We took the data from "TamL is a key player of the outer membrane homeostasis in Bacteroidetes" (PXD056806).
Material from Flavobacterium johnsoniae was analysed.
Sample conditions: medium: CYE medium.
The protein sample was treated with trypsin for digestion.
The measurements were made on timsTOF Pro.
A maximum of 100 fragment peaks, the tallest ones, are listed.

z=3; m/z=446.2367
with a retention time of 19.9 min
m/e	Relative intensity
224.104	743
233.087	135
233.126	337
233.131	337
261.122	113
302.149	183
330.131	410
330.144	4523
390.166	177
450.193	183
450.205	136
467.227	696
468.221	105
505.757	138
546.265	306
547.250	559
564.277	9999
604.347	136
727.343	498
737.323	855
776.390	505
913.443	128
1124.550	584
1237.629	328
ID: VIGGPHGDTGLTGR
Reliability: 90%
Monoisotopic mass: 1335.6895 Da
Error: -0.9 ppm
Matched intensity: 8%
Bonds covered: 6 of 13
Specificity: one end was not made by the enzyme
Residues whose order the peaks leave open: G7-D8, T9-R14
Matched peaks: 505.76 [y10++], 604.35 [y6], 776.39 [y8], 913.44 [y9], 1124.55 [y12], 1237.63 [y13]